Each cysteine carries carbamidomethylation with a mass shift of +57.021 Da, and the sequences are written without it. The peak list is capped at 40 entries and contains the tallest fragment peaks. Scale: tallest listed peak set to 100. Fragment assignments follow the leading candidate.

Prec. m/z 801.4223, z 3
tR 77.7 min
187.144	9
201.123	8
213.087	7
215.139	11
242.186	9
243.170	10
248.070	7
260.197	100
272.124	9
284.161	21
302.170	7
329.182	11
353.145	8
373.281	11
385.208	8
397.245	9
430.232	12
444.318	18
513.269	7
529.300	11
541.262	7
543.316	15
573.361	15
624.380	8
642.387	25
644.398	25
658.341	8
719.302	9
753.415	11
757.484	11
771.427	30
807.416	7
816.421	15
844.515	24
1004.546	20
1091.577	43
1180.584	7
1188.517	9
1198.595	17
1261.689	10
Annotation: 187.144 is y3^2 | 201.123 is internal SL | 213.087 is internal PD | 215.139 is b2 | 242.186 is y2-18 | 243.170 is y2-17 | 248.070 is internal SC | 260.197 is y2 | 272.124 is internal AEA | 284.161 is b3-18 | 302.170 is b3 | 329.182 is internal SLQ | 373.281 is y3 | 385.208 is internal LAEA | 397.245 is b4-18 | 430.232 is internal TSLQ | 444.318 is y4 | 541.262 is internal PDGTGL | 543.316 is b5 | 573.361 is y5 | 642.387 is b6 | 644.398 is y6 | 753.415 is b7-18 | 757.484 is y7 | 771.427 is b7 | 807.416 is y16-18^2 | 816.421 is y16^2 | 844.515 is y8 | 1004.546 is y9 | 1091.577 is y10 | 1180.584 is b12-18 | 1198.595 is b12 | 1261.689 is y12
ID: ITSLQVEPDGTGLSCSLAEAIKL [near certain, 99%]
PTMs: only the fixed ones
Formula: C103H176N26O37S
Calculated monoisotopic mass: 2401.2410 Da
Mass error: +1.7 ppm
Bonds covered: 16 of 22
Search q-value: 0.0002
Source protein: Peroxiredoxin-5 (PSYICH_LOCUS14510, A0A9P0D5G5)
Residues: 165-187
Species: Psylliodes chrysocephalus

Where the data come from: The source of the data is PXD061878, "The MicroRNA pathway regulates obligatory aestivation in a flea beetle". The origin of the sample is Psylliodes chrysocephalus. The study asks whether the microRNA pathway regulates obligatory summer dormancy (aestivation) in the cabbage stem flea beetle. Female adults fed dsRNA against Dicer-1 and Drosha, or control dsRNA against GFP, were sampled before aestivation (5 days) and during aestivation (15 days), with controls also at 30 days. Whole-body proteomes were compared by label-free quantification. Conditions of this sample: material: whole body, adult females (pool of 4). Enzymatic digestion was performed using trypsin. The spectra come from Q Exactive, and fragmentation was by HCD.